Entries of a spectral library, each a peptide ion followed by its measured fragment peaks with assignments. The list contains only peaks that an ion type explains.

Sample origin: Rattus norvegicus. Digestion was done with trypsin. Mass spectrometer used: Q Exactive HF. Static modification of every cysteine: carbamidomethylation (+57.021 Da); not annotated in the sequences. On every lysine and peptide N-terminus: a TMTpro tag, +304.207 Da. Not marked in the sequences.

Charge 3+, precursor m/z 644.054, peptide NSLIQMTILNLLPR
175.119: 0.090 [y1], 228.134: 0.067 [internal LN],
242.150: 0.066 [internal IQ], 255.145: 0.113 [y2-NH3],
272.172: 0.261 [y2], 341.218: 0.078 [internal ILN],
385.256: 0.100 [y3], 419.257: 0.075 [b1],
478.294: 0.038 [a2], 488.279: 0.073 [b2-H2O],
498.340: 0.078 [y4], 506.289: 0.472 [b2],
591.379: 0.170 [a3], 601.363: 0.097 [b3-H2O],
612.383: 0.305 [y5], 619.374: 1.000 [b3],
704.463: 0.058 [a4], 725.467: 0.581 [y6],
732.457: 0.739 [b4], 838.550: 0.283 [y7],
860.516: 0.366 [b5], 939.598: 0.439 [y8],
991.556: 0.070 [b6], 1052.625: 0.048 [y9-H2O],
1070.639: 0.347 [y9], 1074.593: 0.196 [b7-H2O],
1092.604: 0.084 [b7], 1180.687: 0.048 [y10-H2O],
1181.675: 0.083 [y10-NH3], 1187.677: 0.039 [b8-H2O],
1198.698: 0.203 [y10]
Reliability: 99%

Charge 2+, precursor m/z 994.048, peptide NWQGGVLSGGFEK
305.214: 0.435 [cleaved tag], 419.257: 0.952 [b1],
451.320: 0.809 [y1], 577.342: 0.366 [a2],
580.362: 0.353 [y2], 605.336: 0.596 [b2],
705.400: 0.252 [a3], 727.431: 0.202 [y3],
733.395: 1.000 [b3], 784.452: 0.341 [y4],
841.473: 0.844 [y5], 847.438: 0.294 [b5],
918.512: 0.199 [a6], 928.505: 0.437 [y6],
946.507: 0.398 [b6]
Reliability: 99%

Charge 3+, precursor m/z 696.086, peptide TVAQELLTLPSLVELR
175.119: 0.052 [y1], 185.092: 0.050 [internal PS],
197.128: 0.046 [internal LT-H2O], 200.103: 0.034 [internal AQ],
215.139: 0.039 [internal LT], 258.109: 0.052 [internal QE],
280.166: 0.040 [internal LPS-H2O], 288.203: 0.073 [y2],
298.175: 0.033 [internal LPS], 406.262: 0.044 [b1],
505.330: 0.202 [b2], 576.367: 0.327 [b3],
629.398: 0.031 [y5], 704.426: 0.342 [b4],
716.430: 0.070 [y6], 796.457: 0.036 [y7-NH3],
805.473: 0.044 [a5], 813.482: 1.000 [y7],
816.441: 0.033 [b5-NH3], 833.468: 0.896 [b5],
926.566: 0.123 [y8], 946.552: 0.224 [b6],
1027.614: 0.326 [y9], 1140.698: 0.129 [y10],
1142.674: 0.082 [b8-H2O], 1160.683: 0.041 [b8]
Reliability: 99%

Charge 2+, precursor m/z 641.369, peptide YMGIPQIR
158.092: 0.043 [y1-NH3], 175.119: 0.232 [y1],
271.177: 0.050 [y2-NH3], 305.214: 0.084 [cleaved tag],
339.203: 0.076 [internal IPQ], 440.283: 0.072 [a1],
468.278: 0.099 [b1], 496.288: 0.301 [y4-NH3],
513.314: 0.182 [y4], 599.319: 0.050 [b2],
656.340: 0.274 [b3], 683.420: 0.081 [y6],
741.429: 0.136 [a4], 769.424: 0.335 [b4],
814.461: 0.143 [y7], 994.535: 0.059 [b6],
1281.733: 1.000 [precursor]
Reliability: 99%

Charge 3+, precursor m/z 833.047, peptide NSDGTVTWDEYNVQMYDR
136.076: 0.224 [imm. Y], 159.092: 0.651 [imm. W],
175.119: 0.360 [y1], 260.139: 0.150 [internal TW-CO],
288.134: 0.124 [internal TW], 290.146: 0.100 [y2],
302.114: 0.090 [internal WD], 403.161: 0.151 [internal TWD],
419.257: 0.153 [b1], 453.209: 0.157 [y3],
506.289: 0.083 [b2], 584.250: 0.262 [y4],
621.316: 0.323 [b3], 678.338: 0.319 [b4],
695.281: 0.107 [y5-NH3], 712.309: 0.427 [y5],
751.391: 0.208 [a5], 761.375: 0.605 [b5-H2O],
779.385: 1.000 [b5], 811.376: 0.286 [y6],
850.459: 0.131 [a6], 860.443: 0.200 [b6-H2O],
878.454: 0.622 [b6], 908.390: 0.074 [y7-NH3],
925.419: 0.477 [y7], 961.491: 0.474 [b7-H2O],
979.502: 0.508 [b7], 1088.483: 0.490 [y8],
1147.571: 0.135 [b8-H2O], 1199.509: 0.140 [y9-H2O],
1217.526: 0.409 [y9], 1280.608: 0.078 [b9],
1315.525: 0.083 [y10-NH3], 1332.553: 0.656 [y10],
1409.651: 0.080 [b10], 1518.632: 0.275 [y11],
1619.680: 0.202 [y12]
Reliability: 99%